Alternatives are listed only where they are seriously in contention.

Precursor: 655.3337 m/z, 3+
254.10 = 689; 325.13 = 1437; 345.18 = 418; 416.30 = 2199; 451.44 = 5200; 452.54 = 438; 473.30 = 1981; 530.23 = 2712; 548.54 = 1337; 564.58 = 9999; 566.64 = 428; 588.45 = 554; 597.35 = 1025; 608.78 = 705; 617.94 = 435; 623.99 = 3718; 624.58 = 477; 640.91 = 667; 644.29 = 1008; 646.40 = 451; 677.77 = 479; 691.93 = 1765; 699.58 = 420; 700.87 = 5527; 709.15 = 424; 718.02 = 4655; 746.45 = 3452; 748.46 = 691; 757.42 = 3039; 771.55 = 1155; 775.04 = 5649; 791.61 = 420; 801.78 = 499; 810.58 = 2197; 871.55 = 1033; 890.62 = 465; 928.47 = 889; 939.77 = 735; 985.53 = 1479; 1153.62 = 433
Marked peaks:
y1 +K(tmtpro): 451.44
y2 +L: 564.58
y3 +I: 677.77
y4 +N: 791.61
y7^2 +WSE: 597.35
y8^2 +S: 640.91
y10^2 +PG: 718.02
y11^2 +G: 746.45
y12^2 +G: 775.04
y13^2 +A: 810.58
y14^2 +C(cam): 890.62
b3 +(ac)-AAC(cam): 345.18
b4 +A: 416.30
b5 +G: 473.30
b6 +G: 530.23
b9 +PGS: 771.55
b13^2: 644.29
b14^2 +I: 700.87
b15^2 +L: 757.42
y10-H2O^2: 709.15
y13-H2O^2: 801.78
b14-H2O^2: 691.93
b15-H2O^2: 748.46
y1 iso1: 452.54
Top hit: (ac)-AAC(cam)AGGPGSWSENILK(tmtpro)
Chance of being right: 99%
Molecular formula: C79[13C]7H135N21[15N]2O27S
Calculated monoisotopic mass: 1962.9794 Da
Intensity explained: 79%
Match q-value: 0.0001
Protein match: Protein FAM151B (Fam151b, D3YUE4)
Location: 2-17
Taxon: Mus musculus

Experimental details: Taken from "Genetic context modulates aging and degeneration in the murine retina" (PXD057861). The material is from Mus musculus. Cleavage enzyme: trypsin. Instrument = Orbitrap Eclipse; fragmentation = CID. Fragment m/z values are accurate only to about 0.5.